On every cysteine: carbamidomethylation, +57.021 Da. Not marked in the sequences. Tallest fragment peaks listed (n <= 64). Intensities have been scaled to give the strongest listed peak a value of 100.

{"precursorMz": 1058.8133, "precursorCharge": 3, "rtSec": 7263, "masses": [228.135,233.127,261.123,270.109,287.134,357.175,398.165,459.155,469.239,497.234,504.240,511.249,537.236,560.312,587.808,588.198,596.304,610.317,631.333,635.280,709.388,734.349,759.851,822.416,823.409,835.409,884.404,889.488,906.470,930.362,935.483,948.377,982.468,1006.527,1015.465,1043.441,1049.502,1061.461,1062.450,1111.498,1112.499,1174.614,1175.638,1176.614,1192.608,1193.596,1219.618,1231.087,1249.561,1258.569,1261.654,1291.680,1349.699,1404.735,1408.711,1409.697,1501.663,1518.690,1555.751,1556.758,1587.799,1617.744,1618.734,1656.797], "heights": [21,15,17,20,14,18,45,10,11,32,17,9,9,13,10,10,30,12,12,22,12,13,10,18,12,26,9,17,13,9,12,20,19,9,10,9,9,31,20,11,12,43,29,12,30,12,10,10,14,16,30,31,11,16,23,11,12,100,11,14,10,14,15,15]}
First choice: EEAM(+15.99)EWGVLPGDQVVPYFEFTVMNNEK
Assignment confidence: 90%
Elemental formula: C143H208N32O46S2 | Calculated monoisotopic mass: 3173.4362 Da | Error: -5.7 ppm | Cleavages seen: 10 of 26 | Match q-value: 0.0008 | Protein: YsdC (BATR1942_12190, A0ABN3ZCD1) | Observed mass: 3173.418 Da | Order not shown by the fragments: E1-V8, P10-V14, P16-Y17, F20-T21, N24-K27
Fragment ions:
y(12) 1518.690
int PGDQ 398.165
int PGDQV 497.234
b(9) 1061.461
int PGDQVV 596.304
y(5) 635.280
int PGD 270.109
b(8) 948.377
y(8) 982.468
y(4) 504.240
y(10) 1258.569
y(13) isotope 1618.734
y(13) 1617.744
y(6) 734.349
y(9) isotope 1112.499
y(12)-NH3 1501.663
y(9) 1111.498
y(12)^2 759.851
b(5)-H2O 588.198
b(4)-H2O 459.155
b(9)-H2O 1043.441
b(8)-H2O 930.362
int PYFE 537.236
Probable co-eluting peptide: NLEDLQNTDSISWTFFSPAAIFDAEGKR, charge 3, m/z 1058.18; its peaks: b(2) 228.135, b(3) 357.175, y(5) 560.312, y(9) 1006.527, y(11) 1174.614, y(12) 1261.654, y(13) 1408.711

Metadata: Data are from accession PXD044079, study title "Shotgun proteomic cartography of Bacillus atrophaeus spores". The sample under study is from Bacillus atrophaeus ATCC 9372. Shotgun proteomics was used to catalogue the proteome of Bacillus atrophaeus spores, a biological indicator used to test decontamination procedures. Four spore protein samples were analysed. Recorded for this sample: strain: ATCC 9372; material: spores; extract: SDS-PAGE single band, trypsin digest. The protein sample was treated with trypsin for digestion. What were the spectra measured on? Q Exactive HF.